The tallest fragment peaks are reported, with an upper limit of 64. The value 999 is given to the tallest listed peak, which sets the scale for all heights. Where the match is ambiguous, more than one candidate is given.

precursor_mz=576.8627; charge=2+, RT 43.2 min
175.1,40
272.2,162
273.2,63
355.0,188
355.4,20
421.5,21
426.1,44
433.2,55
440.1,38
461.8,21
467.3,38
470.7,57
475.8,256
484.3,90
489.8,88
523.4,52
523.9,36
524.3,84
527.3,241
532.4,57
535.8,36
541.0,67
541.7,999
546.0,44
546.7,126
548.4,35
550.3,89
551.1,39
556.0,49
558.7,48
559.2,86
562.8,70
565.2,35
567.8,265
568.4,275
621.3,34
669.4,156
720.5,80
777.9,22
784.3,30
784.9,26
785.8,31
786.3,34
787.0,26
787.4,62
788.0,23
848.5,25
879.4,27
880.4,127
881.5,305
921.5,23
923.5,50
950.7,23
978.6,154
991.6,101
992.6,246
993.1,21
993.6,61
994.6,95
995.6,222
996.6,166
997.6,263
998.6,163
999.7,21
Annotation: y1 +R (175.1), y4 +PLV (484.3), y5 +H (621.3), y6 +V (720.5), b1 +(tmtpro)-Q (433.2), b2 +V (532.4), b3 +H (669.4), b6 +PLV (978.6), b6++ (489.8), y4-NH3 (467.3), prec-H2O++ (567.8)
Peptide matches:
1. (tmtpro)-QVHPLVR	almost certain, 98%
Modifications: a TMTpro tag on the N-terminus | Mass error: +0.8 ppm | Intensity explained: 16% | Cleavages seen: 4 of 6 | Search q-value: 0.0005 | Precursor neutral mass: 1151.711 Da | Order not shown by the fragments: P4-V6

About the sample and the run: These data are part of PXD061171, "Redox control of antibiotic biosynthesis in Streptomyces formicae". Sample species: Streptomyces formicae. Proteins were cut into peptides with trypsin. These are CID spectra acquired on Orbitrap Eclipse. Expect fragment mass errors of up to 0.5 m/z.